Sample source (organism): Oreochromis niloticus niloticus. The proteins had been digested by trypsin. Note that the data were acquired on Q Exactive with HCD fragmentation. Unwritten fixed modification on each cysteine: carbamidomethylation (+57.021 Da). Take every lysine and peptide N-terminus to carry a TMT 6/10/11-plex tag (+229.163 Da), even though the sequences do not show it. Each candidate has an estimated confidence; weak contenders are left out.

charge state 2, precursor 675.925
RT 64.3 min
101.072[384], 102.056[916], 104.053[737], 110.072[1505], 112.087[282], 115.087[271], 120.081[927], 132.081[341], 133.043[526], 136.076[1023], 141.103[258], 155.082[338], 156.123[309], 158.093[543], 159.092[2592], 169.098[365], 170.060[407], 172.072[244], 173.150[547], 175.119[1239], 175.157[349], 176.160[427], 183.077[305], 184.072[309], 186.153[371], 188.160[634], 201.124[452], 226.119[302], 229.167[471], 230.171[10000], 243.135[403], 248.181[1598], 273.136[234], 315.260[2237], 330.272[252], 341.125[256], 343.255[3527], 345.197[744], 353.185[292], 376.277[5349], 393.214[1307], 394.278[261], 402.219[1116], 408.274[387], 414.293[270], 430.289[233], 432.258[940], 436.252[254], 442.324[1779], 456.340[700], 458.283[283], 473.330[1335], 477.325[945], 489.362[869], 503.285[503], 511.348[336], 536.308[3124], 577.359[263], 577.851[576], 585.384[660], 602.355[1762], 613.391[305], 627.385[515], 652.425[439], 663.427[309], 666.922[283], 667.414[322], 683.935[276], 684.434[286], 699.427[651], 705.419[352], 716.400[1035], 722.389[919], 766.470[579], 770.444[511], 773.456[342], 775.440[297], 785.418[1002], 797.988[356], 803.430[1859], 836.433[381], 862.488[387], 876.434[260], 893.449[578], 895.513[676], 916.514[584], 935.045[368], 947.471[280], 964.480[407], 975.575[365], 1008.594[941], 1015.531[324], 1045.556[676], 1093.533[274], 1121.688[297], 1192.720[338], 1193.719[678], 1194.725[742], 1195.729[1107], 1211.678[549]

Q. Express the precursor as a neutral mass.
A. Applying (m/z − 1.00728) × 2 yields 1349.835 Da.

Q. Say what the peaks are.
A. 376.277: y1 +K; 489.362: y2 +L; 652.425: y3 +Y; 766.470: y4 +N; 895.513: y5 +E; 1008.594: y6 +I; 343.255: b1 +I; 456.340: b2 +I; 585.384: b3 +E; 699.427: b4 +N; 862.488: b5 +Y; 975.575: b6 +L; 315.260: a1; 666.922: precursor-H2O^2; 667.414: precursor-NH3^2; 102.056: E immonium; 136.076: Y immonium; 230.171: whole tag

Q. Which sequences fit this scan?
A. IIENYLK [85%]; ILENYLK [15%]
The sequence fits with Ile and with Leu.